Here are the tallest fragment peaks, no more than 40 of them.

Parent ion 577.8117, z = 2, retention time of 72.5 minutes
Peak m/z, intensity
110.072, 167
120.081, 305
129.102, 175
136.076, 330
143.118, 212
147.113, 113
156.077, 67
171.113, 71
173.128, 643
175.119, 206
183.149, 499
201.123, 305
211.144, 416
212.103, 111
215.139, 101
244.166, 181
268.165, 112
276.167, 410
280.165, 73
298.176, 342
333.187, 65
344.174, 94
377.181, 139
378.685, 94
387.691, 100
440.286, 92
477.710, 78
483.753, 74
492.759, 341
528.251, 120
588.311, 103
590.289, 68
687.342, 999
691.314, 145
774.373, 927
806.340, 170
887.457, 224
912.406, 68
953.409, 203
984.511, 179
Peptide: GLPLSPAADSAR
Probability correct: 0.99
Lower-ranked matches: none in contention
PTMs: none; Chemical formula: C49H83N15O17; Calculated mass: 1153.6091 Da; Mass error: -0.3 ppm; Backbone bonds with an ion: 7 of 11; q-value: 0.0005; Protein: WD repeat-containing protein 7 (WDR7, Q9Y4E6); Protein positions: 1242-1253; Protein's organism: Homo sapiens; Observed mass: 1153.609 Da; Order taken from the database: G1-L2, A7-D9, S10-A11
Identified fragments:
143.12	a2
171.11	b2
173.13	int(LS-28)
175.12	y1
183.15	int(LP-28)
201.12	int(LS)
211.14	int(LP)
268.17	b3
280.17	int(PLS-18)
298.18	int(PLS)
333.19	y3
344.17	y7(2+)
378.69	y8-18(2+)
387.69	y8(2+)
483.75	y10-18(2+)
492.76	y10(2+)
590.29	y6
687.34	y7
774.37	y8
887.46	y9
984.51	y10

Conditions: The sample material stems from Homo sapiens. Cleaved with trypsin. Fragmentation technique: HCD.